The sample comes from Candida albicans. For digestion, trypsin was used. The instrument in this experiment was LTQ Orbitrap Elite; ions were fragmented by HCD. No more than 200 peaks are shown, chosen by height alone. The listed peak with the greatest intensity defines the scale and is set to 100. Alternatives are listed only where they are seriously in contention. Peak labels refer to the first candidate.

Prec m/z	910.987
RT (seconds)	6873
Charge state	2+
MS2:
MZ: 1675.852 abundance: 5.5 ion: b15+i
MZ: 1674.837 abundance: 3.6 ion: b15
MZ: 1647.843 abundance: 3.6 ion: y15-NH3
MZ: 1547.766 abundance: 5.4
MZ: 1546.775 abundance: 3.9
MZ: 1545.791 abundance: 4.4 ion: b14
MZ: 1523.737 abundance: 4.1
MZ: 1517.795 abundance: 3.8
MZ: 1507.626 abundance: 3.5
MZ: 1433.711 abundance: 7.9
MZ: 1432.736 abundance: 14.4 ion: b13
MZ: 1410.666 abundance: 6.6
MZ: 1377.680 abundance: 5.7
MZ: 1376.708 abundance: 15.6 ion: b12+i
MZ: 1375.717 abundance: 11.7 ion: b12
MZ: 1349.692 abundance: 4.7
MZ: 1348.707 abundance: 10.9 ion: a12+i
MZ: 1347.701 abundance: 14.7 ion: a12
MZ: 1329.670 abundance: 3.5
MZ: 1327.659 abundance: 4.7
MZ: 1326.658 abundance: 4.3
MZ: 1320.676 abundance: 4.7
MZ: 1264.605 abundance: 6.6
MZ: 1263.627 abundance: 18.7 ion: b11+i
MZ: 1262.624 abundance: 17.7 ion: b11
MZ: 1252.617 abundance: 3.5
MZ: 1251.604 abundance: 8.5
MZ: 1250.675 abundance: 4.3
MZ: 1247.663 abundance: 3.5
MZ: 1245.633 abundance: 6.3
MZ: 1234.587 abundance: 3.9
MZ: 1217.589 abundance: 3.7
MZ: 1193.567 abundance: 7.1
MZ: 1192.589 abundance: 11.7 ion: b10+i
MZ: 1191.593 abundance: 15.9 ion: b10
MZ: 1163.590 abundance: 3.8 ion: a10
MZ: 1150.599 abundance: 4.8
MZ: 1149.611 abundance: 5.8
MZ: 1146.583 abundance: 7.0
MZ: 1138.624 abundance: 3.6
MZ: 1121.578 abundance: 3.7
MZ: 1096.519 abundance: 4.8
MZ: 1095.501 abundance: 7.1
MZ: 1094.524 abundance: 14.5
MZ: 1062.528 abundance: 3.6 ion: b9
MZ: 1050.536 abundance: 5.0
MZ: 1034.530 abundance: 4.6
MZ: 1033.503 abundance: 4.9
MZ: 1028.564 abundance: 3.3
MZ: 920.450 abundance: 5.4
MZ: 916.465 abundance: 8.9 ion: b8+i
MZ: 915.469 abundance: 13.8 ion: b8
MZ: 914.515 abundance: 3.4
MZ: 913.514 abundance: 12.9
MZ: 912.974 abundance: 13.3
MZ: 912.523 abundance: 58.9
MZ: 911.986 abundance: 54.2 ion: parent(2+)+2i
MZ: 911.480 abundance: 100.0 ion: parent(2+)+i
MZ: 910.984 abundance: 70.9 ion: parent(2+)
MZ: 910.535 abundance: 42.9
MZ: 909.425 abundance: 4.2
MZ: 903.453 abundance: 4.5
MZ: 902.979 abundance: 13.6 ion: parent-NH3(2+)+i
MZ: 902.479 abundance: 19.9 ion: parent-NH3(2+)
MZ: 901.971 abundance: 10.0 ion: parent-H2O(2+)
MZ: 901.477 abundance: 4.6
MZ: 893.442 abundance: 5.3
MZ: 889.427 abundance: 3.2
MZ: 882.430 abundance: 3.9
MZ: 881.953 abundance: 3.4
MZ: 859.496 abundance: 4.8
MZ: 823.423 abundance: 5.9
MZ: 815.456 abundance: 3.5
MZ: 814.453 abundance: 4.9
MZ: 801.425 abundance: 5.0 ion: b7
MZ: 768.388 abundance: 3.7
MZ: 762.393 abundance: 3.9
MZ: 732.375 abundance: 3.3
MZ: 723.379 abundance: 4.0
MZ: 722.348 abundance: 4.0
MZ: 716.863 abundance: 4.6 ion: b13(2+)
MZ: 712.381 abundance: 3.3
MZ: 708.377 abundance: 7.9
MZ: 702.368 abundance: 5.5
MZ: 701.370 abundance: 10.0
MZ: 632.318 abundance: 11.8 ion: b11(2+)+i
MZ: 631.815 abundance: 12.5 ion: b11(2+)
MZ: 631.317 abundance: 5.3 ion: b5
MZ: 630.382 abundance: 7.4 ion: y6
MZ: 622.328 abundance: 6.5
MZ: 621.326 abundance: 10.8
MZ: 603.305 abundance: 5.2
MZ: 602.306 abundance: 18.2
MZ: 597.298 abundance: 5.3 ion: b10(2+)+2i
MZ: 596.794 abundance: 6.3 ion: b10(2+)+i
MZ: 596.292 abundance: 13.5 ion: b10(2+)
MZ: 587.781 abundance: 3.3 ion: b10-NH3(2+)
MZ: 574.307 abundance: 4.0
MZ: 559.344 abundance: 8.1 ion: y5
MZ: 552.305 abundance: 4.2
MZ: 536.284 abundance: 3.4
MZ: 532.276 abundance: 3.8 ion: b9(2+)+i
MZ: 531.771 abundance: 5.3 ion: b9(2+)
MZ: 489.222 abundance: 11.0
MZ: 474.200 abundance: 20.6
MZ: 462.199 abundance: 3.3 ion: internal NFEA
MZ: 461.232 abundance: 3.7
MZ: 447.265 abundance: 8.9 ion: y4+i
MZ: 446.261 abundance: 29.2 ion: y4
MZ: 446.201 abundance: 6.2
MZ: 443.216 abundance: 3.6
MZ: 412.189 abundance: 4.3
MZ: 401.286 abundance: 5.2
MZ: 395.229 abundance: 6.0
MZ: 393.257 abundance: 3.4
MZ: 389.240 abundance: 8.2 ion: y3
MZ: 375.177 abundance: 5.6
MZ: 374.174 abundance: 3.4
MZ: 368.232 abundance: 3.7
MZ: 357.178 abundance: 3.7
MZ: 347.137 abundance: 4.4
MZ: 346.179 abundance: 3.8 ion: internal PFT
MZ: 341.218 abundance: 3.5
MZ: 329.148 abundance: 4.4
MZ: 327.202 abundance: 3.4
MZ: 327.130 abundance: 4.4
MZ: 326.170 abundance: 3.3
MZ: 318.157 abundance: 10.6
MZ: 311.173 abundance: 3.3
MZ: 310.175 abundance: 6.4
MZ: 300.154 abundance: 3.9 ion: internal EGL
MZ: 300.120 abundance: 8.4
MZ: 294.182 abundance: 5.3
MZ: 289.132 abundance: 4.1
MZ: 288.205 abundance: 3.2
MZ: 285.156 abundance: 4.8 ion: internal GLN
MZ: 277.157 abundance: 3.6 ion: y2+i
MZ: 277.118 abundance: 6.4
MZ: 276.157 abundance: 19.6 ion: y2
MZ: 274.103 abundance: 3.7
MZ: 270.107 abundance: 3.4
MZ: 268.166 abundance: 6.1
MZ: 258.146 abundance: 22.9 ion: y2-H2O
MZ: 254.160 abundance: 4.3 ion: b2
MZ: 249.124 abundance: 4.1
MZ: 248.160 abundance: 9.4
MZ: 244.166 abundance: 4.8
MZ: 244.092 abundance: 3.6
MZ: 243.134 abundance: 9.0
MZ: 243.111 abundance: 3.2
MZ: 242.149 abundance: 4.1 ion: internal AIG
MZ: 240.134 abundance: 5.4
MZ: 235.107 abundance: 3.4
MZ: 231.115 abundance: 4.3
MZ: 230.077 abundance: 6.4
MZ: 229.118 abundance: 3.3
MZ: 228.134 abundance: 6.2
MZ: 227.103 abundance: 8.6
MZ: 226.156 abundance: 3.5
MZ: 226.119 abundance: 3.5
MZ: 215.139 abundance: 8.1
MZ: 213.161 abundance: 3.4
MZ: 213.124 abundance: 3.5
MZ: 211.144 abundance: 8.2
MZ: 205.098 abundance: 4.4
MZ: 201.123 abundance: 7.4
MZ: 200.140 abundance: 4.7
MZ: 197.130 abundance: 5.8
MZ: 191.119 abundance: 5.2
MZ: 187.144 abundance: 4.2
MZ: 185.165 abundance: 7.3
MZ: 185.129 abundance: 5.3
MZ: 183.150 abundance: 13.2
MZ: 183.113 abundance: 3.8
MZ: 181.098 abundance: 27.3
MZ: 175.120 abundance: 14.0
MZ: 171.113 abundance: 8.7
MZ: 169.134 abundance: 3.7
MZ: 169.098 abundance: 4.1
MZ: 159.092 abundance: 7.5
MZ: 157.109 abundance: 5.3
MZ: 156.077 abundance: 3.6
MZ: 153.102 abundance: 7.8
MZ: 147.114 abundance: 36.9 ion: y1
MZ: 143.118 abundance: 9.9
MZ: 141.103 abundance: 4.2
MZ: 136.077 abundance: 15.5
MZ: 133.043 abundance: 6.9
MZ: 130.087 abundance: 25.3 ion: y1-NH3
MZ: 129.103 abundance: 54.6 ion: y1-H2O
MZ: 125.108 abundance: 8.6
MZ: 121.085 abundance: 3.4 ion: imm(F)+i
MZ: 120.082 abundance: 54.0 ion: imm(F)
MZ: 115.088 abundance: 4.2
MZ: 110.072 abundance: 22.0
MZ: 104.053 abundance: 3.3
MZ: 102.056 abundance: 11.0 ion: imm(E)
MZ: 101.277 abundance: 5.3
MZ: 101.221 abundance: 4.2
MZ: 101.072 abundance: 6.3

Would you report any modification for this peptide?
The answer is no.

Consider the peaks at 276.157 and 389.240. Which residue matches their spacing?
Observed 113.083, residue mass 113.084, matched to leucine or isoleucine (L/I).

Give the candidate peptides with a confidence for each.
RPFTEGLNFEAIGLEK
Chance of being right: 99%
Alternative assignments: -
Probable second peptide in the scan: SDPLC[+57.0215]TVNLDGVEIYK [z=2] - b3 = 300.120, y2 = 310.175, y4 = 552.305, y7 = 823.423, y10 = 1149.611